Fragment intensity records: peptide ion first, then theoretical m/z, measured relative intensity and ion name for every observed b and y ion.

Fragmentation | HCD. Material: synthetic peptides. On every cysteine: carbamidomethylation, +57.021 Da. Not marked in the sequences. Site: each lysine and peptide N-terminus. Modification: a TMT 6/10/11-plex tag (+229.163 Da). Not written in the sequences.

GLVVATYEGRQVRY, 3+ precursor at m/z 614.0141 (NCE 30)
182.08	120	y1
287.19	80	b1
338.18	70	y2
361.21	20	y5 2+
389.72	999	y6 2+
400.28	180	b2
437.25	50	y3
454.24	60	y7 2+
499.34	549	b3
535.77	30	y8 2+
565.31	160	y4
586.30	50	y9 2+
598.41	569	b4
621.81	40	y10 2+
638.37	120	b10 2+
669.45	430	b5
671.35	70	y11 2+
702.40	90	b11 2+
720.88	70	y12 2+
751.93	140	b12 2+
770.50	240	b6
777.43	50	y13 2+
778.43	30	y6
933.56	20	b7
1062.60	120	b8

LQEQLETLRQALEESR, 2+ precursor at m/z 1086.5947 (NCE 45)
175.12	669	y1
262.15	899	y2
343.25	999	b1
391.19	240	y3
471.31	649	b2
520.24	90	y4
600.36	629	b3
633.32	70	y5
704.36	180	y6
728.41	809	b4
832.42	120	y7
841.50	340	b5
970.54	410	b6
1071.59	190	b7
1184.67	120	b8
1340.77	40	b9

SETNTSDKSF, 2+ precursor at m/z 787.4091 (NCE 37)
317.20	200	b1
446.24	350	b2
547.29	160	b3
610.38	909	y3
661.34	460	b4
704.87	170	b9 2+
725.40	120	y4
762.38	180	b5
812.44	230	y5
849.42	120	b6
913.48	180	y6
964.44	999	b7
1027.53	190	y7
1128.57	260	y8
1257.62	110	y9